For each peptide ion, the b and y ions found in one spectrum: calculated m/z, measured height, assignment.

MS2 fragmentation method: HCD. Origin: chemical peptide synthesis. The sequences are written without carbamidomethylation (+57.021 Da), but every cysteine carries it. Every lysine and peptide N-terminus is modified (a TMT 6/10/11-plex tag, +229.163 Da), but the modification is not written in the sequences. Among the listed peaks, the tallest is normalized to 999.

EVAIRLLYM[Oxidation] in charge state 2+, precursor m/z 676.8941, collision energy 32
<peaks>
[594.3711,999] "b8²⁺"
[359.2128,490] "b1"
[512.8395,470] "b7²⁺"
[329.1166,370] "y2"
[399.7554,340] "b5²⁺"
[529.3184,320] "b3"
[166.0532,240] "y1"
[458.2812,230] "b2"
[642.4024,190] "b4"
[456.2974,130] "b6²⁺"
[994.5754,120] "y8"
[1024.6716,60] "b7"
[442.2006,30] "y3"
[798.5035,30] "b5"
[824.4698,30] "y6"
[1187.7350,30] "b8"
[711.3858,20] "y5"
[555.2847,10] "y4"
</peaks>

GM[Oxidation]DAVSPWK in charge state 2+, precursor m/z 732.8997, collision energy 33
<peaks>
[659.4078,999] "y3"
[376.2757,679] "y1"
[746.4398,679] "y4"
[916.5453,360] "y6"
[549.2540,340] "b3"
[719.3596,200] "b5"
[287.1917,170] "b1"
[620.2911,140] "b4"
[806.3916,130] "b6"
[845.5082,120] "y5"
[562.3550,110] "y2"
[1031.5723,70] "y7"
[434.2271,60] "b2"
[1089.5237,20] "b8"
</peaks>

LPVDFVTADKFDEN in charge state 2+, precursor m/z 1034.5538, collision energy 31
<peaks>
[343.2543,999] "b1"
[654.4024,430] "b4"
[904.0057,240] "b12²⁺"
[881.4566,180] "y5"
[1414.7052,100] "y10"
[539.3754,80] "b3"
[900.5392,70] "b6"
[968.5270,70] "b13²⁺"
[1168.5684,70] "y8"
[1187.6510,70] "b9"
[772.9581,60] "b10²⁺"
[846.4922,60] "b11²⁺"
[863.4303,60] "y13²⁺"
[801.4708,50] "b5"
[1067.5206,40] "y7"
[440.3070,30] "b2"
[996.4836,30] "y6"
[1001.5869,30] "b7"
[1267.6367,30] "y9"
</peaks>

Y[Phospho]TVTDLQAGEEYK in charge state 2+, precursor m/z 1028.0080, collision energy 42
<peaks>
[889.3906,999] "b5"
[376.2757,899] "y1"
[473.1999,889] "b1"
[574.2476,649] "b2"
[539.3391,629] "y2"
[673.3160,330] "b3"
[854.4457,260] "y5"
[925.4828,250] "y6"
[668.3817,240] "y3"
[1002.4747,130] "b6"
[1130.5332,130] "b7"
[774.3636,120] "b4"
[1166.6255,100] "y8"
[797.4243,80] "y4"
[1053.5414,70] "y7"
[1382.7001,40] "y10"
[1201.5703,30] "b8"
[1281.6525,30] "y9"
</peaks>

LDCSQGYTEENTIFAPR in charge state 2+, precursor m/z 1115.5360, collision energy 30
<peaks>
[458.2812,999] "b2"
[343.2543,659] "b1"
[1772.7908,549] "y15"
[1397.6696,480] "y12"
[1053.4873,410] "b7"
[1887.8632,410] "b14"
[833.4025,380] "b5"
[947.4945,320] "y8"
[1283.5775,310] "b9"
[1177.5848,300] "y10"
[272.1717,290] "y2"
[343.2088,250] "y3"
[818.4519,250] "y7"
[1412.6201,250] "b10"
[890.4240,240] "b6"
[1612.7601,240] "y14"
[490.2773,230] "y4"
[705.3439,220] "b4"
[618.3119,210] "b3"
[1526.6631,190] "b11"
[1340.6481,180] "y11"
[1154.5349,170] "b8"
[1627.7107,170] "b12"
[1525.7281,150] "y13"
[603.3613,120] "y5"
[1076.5371,120] "y9"
[1740.7948,100] "b13"
[175.1190,90] "y1"
[704.4090,90] "y6"
[1958.9003,70] "b15"
</peaks>

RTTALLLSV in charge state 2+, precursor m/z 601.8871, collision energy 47
<peaks>
[386.7476,999] "b5²⁺"
[330.2055,719] "b4²⁺"
[772.4879,719] "b5"
[205.1183,589] "y2"
[659.4038,589] "b4"
[443.2896,390] "b6²⁺"
[118.0863,280] "y1"
[885.5719,200] "b6"
[588.3667,110] "b3"
[543.3477,50] "b8²⁺"
[499.8316,30] "b7²⁺"
[487.3190,20] "b2"
[998.6560,10] "b7"
</peaks>

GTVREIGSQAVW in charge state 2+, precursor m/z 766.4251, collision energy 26
<peaks>
[664.3802,999] "b11²⁺"
[614.8460,589] "b10²⁺"
[579.3275,160] "b9²⁺"
[205.0972,110] "y1"
[1228.6847,110] "b10"
[1327.7532,70] "b11"
[304.1656,60] "y2"
[1157.6476,40] "b9"
[515.2982,20] "b8²⁺"
[772.4515,20] "b5"
[885.5355,20] "b6"
[1029.5890,20] "b8"
[388.2393,10] "b2"
[487.3078,10] "b3"
[643.4089,10] "b4"
[1045.5425,10] "y9"
[1144.6110,10] "y10"
[1245.6586,10] "y11"
</peaks>

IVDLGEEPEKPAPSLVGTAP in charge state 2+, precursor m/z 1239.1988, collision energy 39
<peaks>
[557.3496,999] "b3"
[343.2543,629] "b1"
[784.9504,350] "b10²⁺"
[442.3227,280] "b2"
[985.5403,280] "b7"
[868.9954,270] "b12²⁺"
[856.4977,200] "b6"
[961.0378,190] "b14²⁺"
[670.4337,180] "b4"
[1017.5798,150] "b15²⁺"
[727.4551,110] "b5"
[1067.1140,110] "b16²⁺"
[1211.6357,80] "b9"
[116.0706,70] "y1"
[833.4768,70] "b11²⁺"
[1095.6248,70] "b17²⁺"
[187.1077,50] "y2"
[1146.1486,50] "b18²⁺"
[1181.6671,40] "b19²⁺"
[1568.8936,30] "b10"
[1082.5931,20] "b8"
[1266.7620,20] "y11"
[1492.8573,20] "y13"
[741.4141,10] "y8"
[909.5040,10] "y10"
[917.5217,10] "b13²⁺"
</peaks>

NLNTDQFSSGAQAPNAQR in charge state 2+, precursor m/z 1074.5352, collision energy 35
<peaks>
[787.4147,999] "b5"
[344.2131,879] "b1"
[1361.6556,829] "y13"
[585.3104,589] "y5"
[457.2972,430] "b2"
[1086.5287,430] "y11"
[571.3401,420] "b3"
[915.4733,370] "b6"
[175.1190,330] "y1"
[1233.5970,330] "y12"
[1691.7732,290] "y16"
[656.3475,280] "y6"
[999.4966,260] "y10"
[1476.6826,260] "y14"
[1062.5417,240] "b7"
[1492.7229,230] "b12"
[912.4646,220] "y9"
[1577.7302,210] "y15"
[672.3878,190] "b4"
[1364.6644,180] "b11"
[1563.7600,170] "b13"
[1149.5737,150] "b8"
[1804.8573,140] "y17"
[784.4060,130] "y7"
[1293.6273,110] "b10"
[374.2146,100] "y3"
[855.4431,100] "y8"
[1236.6058,80] "b9"
[1973.9514,80] "b17"
[303.1775,70] "y2"
[488.2576,40] "y4"
[1774.8557,20] "b15"
</peaks>

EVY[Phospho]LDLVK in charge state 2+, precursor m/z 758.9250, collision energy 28
<peaks>
[376.2757,999] "y1"
[588.4282,949] "y3"
[929.4219,719] "b5"
[359.2128,529] "b1"
[1141.5743,260] "b7"
[475.3441,220] "y2"
[458.2812,190] "b2"
[1158.6373,170] "y7"
[701.3109,130] "b3"
[1059.5688,120] "y6"
[703.4551,110] "y4"
[814.3950,110] "b4"
[1042.5060,110] "b6"
</peaks>

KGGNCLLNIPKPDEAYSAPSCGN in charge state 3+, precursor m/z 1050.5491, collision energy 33
<peaks>
[658.3815,999] "b8²⁺"
[534.1977,969] "y5"
[714.9235,360] "b9²⁺"
[601.3600,350] "b7²⁺"
[350.1129,280] "y3"
[942.0789,280] "b11²⁺"
[544.8180,240] "b6²⁺"
[1048.1187,150] "b13²⁺"
[605.2348,140] "y6"
[488.2759,120] "b5²⁺"
[1308.7247,120] "b18²⁺"
[1273.2062,110] "b17²⁺"
[1428.8397,100] "b9"
[1229.6902,90] "b16²⁺"
[1315.7556,90] "b8"
[1148.1586,80] "b15²⁺"
[437.1449,70] "y4"
[1112.6400,70] "b14²⁺"
[1088.6287,40] "b6"
[1201.7128,40] "b7"
[133.0608,20] "y1"
[190.0822,20] "y2"
[408.2606,20] "b4²⁺"
[692.2668,20] "y7"
[815.5140,20] "b4"
[975.5446,20] "b5"
[1267.4895,20] "y12"
[1721.8002,20] "y14"
[861.4037,10] "y14²⁺"
</peaks>

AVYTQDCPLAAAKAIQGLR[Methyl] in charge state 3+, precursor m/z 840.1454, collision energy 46
<peaks>
[301.2073,999] "b1"
[400.2757,769] "b2"
[189.1346,400] "y1"
[563.3391,390] "b3"
[907.4723,160] "b6"
[664.3867,150] "b4"
[359.2401,50] "y3"
[487.2987,50] "y4"
[671.4199,40] "y6"
[792.4453,40] "b5"
[600.3828,30] "y5"
[1067.5029,30] "b7"
[1170.7520,20] "y9"
[1241.7891,20] "y10"
[244.1530,10] "y4²⁺"
[550.3611,10] "y8²⁺"
[585.8796,10] "y9²⁺"
[726.4666,10] "y12²⁺"
[924.5081,10] "b13²⁺"
[1099.7148,10] "y8"
[1354.8732,10] "y11"
</peaks>